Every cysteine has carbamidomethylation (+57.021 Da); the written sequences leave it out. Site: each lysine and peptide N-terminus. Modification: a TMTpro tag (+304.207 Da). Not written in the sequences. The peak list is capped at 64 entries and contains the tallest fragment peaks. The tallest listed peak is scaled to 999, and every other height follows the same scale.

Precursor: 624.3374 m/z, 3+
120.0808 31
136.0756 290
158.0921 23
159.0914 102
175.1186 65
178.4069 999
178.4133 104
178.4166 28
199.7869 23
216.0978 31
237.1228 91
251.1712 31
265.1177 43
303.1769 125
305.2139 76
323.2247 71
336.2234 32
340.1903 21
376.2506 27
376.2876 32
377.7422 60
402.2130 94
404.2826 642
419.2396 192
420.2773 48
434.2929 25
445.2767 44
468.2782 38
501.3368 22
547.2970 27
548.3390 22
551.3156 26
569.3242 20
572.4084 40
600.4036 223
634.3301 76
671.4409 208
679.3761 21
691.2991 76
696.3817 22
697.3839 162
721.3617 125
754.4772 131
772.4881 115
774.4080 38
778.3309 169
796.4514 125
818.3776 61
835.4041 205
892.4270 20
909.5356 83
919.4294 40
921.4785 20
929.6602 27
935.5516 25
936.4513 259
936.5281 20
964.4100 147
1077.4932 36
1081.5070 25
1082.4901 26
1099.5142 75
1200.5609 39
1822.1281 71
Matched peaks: 404.2826: b1, 136.0756: Imm-Y, 936.4513: y8, 600.4036: b3, 671.4409: b4, 835.4041: y7, 419.2396: y3, 754.4772: b5-18, 721.3617: y6, 772.4881: b5, 402.2130: y3-17, 237.1228: TY-28 internal, 634.3301: y5, 305.2139: cleaved tag, 1099.5142: y9, 175.1186: y1, 818.3776: y7-17, 265.1177: TY internal, 919.4294: y8-17, 572.4084: a3, 1200.5609: y10, 376.2876: a1, 120.0808: Imm-F, 216.0978: TN internal, 547.2970: y4, 1082.4901: y9-17, 1081.5070: y9-18, 935.5516: b6, 158.0921: y1-17, 501.3368: b2
Peptide: VPVATYTNSSQPFR
Conf.: 99%
PTMs: only the fixed ones
Formula: C78[13C]7H132N20[15N]2O25
Precursor mass error: -0.3 ppm
From protein: DNA polymerase delta subunit 2 (POLD2, P49005)
Observed mass: 1869.990 Da

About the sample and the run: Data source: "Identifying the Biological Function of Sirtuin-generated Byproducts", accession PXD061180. Species: Homo sapiens. Sample conditions: strain: HCT116; material: cell lysate; extract: soluble fraction after 48-58 °C heat gradient; multiplexed treatments: water control, O-acetyl-ADP-ribose, ADP-ribose, nicotinamide, NAD, AMP (1 mM each). Protease: trypsin. Instrument: Orbitrap Fusion Lumos; fragmentation: HCD.